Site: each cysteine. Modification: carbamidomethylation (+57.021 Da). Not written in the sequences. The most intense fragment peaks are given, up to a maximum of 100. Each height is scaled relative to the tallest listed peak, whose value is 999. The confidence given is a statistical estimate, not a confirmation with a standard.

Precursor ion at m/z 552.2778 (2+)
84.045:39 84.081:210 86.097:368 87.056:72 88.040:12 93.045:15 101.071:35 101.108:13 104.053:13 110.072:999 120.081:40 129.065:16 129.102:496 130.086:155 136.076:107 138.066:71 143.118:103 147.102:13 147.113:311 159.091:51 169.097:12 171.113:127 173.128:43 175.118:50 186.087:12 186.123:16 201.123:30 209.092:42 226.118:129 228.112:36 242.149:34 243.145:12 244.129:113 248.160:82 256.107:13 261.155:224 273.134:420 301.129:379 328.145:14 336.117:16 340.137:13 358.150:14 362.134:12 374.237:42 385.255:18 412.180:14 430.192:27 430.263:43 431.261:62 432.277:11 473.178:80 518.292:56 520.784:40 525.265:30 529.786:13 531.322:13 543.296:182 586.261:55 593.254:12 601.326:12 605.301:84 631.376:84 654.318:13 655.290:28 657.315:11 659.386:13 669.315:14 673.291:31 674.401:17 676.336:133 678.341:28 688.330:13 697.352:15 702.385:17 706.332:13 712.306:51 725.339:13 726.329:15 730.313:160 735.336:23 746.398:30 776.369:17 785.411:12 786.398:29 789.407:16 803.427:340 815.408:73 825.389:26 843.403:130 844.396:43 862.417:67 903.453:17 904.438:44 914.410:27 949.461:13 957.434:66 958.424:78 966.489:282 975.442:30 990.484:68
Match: HYGDLSGLNK
Conf.: 99%
Next best: none in contention
Modified residues: none | Molecular formula: C48H74N14O16 | Calculated monoisotopic mass: 1102.5407 Da | Error: +0.3 ppm | Cleavages seen: 9 of 9 | Measured neutral mass: 1102.541 Da
Peak identities: 84.081 Imm-K-NH3, 86.097 Imm-L/I, 87.056 Imm-N, 88.040 Imm-D, 101.108 Imm-K, 110.072 Imm-H, 129.102 y1-H2O, 130.086 y1-NH3, 136.076 Imm-Y, 143.118 int. GL-CO, 147.113 y1, 171.113 int. GL, 173.128 int. LS-CO, 201.123 int. LS, 243.145 y2-H2O, 244.129 y2-NH3, 261.155 y2, 273.134 a2, 301.129 b2, 328.145 b6-H2O++, 336.117 int. YGD, 340.137 b3-H2O, 358.150 b3, 374.237 y3, 431.261 y4, 473.178 b4, 518.292 y5, 586.261 b5, 631.376 y6, 655.290 b6-H2O, 673.291 b6, 712.306 b7-H2O, 730.313 b7, 746.398 y7, 785.411 y8-H2O, 786.398 y8-NH3, 803.427 y8, 815.408 a8, 825.389 b8-H2O, 843.403 b8, 949.461 y9-NH3, 957.434 b9, 966.489 y9

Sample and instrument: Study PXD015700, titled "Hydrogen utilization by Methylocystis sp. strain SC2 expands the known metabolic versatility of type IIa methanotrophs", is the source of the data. The sample material stems from Methylocystis hydrogenophila. The study tests whether the type IIa methanotroph Methylocystis sp. strain SC2 can use hydrogen together with methane to raise biomass and protein yield. Cultures were grown at different CH4/O2 ratios with or without added H2, and their proteomes were compared by label-free proteomics. Recorded for this sample: strain: SC2; material: cells. Cleaved with trypsin. Spectra from Q Exactive.